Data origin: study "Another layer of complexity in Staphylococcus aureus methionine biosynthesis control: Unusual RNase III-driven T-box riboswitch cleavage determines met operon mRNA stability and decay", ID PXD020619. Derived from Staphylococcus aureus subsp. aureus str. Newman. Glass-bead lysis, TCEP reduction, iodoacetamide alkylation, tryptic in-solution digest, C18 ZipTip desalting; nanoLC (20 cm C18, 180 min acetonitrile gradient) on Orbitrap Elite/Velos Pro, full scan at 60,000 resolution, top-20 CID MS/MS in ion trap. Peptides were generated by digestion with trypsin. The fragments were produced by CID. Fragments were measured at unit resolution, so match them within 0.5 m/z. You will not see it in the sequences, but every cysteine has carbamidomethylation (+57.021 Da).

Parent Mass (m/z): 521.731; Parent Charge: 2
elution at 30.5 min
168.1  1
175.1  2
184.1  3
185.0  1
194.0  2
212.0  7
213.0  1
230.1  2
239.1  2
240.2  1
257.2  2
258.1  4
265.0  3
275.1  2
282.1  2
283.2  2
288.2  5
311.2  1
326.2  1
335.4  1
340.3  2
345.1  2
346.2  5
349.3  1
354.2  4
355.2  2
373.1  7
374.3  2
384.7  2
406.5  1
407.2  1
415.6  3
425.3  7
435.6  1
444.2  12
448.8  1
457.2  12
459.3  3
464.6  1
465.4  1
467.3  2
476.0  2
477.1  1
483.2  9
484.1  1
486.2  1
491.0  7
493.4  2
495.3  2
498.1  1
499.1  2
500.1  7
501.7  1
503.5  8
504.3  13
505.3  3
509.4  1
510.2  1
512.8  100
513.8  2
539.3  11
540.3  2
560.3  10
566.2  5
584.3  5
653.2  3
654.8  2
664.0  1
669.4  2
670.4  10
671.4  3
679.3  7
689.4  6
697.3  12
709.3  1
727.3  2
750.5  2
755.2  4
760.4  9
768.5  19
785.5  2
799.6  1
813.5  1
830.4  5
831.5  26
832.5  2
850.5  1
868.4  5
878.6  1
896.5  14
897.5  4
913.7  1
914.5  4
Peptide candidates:
#1 [Delta:H(2)C(2)]-EGCMNHLR: 80%
#2 other: 20%
Observed mass: 1041.447 Da
Fragment annotation: 175.1 -> y1 | 288.2 -> y2 | 373.1 -> b3 | 374.3 -> b3 isotope | 425.3 -> y3 | 444.2 -> y7++ | 504.3 -> b4 | 505.3 -> b4 isotope | 512.8 -> precursor-H2O++ | 539.3 -> y4 | 540.3 -> y4 isotope | 670.4 -> y5 | 671.4 -> y5 isotope | 755.2 -> b6 | 830.4 -> y6 | 868.4 -> b7